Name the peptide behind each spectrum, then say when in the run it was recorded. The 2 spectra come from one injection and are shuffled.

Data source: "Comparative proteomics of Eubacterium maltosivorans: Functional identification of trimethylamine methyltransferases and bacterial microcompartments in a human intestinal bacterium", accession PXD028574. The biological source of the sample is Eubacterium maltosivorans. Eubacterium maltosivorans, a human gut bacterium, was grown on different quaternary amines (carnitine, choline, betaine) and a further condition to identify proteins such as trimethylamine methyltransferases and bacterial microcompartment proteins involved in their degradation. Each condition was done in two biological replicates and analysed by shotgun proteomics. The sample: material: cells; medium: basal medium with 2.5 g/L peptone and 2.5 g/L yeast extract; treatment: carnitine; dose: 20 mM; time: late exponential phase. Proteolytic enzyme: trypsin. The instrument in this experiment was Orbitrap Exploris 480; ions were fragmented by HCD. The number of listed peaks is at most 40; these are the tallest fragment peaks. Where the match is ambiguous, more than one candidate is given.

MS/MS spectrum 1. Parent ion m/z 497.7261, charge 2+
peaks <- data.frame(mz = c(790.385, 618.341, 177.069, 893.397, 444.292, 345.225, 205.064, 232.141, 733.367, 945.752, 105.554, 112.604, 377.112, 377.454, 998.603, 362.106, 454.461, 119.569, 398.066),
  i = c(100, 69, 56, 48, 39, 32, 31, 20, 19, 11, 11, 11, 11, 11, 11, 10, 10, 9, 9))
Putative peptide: TCGDC[Propionamide]VLGR (prob. 0.90)
What each peak is: 790.385: y7, 618.341: y5, 177.069: a2, 893.397: y8, 444.292: y4, 345.225: y3, 205.064: b2, 232.141: y2, 733.367: y6, 377.112: b4
Retention time: 11.3 min

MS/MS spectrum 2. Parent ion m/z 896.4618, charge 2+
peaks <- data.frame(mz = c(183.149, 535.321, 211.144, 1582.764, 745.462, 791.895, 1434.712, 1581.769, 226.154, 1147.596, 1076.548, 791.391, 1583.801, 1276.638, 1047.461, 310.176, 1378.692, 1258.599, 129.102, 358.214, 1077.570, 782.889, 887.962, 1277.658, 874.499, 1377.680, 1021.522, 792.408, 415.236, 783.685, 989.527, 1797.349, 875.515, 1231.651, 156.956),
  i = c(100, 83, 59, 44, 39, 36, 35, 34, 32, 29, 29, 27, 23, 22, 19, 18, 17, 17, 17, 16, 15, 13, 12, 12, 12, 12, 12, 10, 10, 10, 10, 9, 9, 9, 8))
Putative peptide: PIFGTEASDEPLPKYK (prob. 0.99)
What each peak is: 183.149: a2, 535.321: y4, 211.144: b2, 1582.764: y14 iso1, 745.462: y6, 791.895: y14²⁺ iso1, 1434.712: y13, 1581.769: y14, 226.154: int PK, 1147.596: y10, 1076.548: y9, 791.391: y14²⁺, 1276.638: y11, 1047.461: b10, 310.176: y2, 1378.692: y12 iso1, 129.102: y1-H2O, 358.214: b3, 782.889: y14-NH3²⁺, 887.962: precursor-NH3²⁺, 874.499: y7, 1377.680: y12, 415.236: b4, 989.527: y8
Retention time: 29.8 min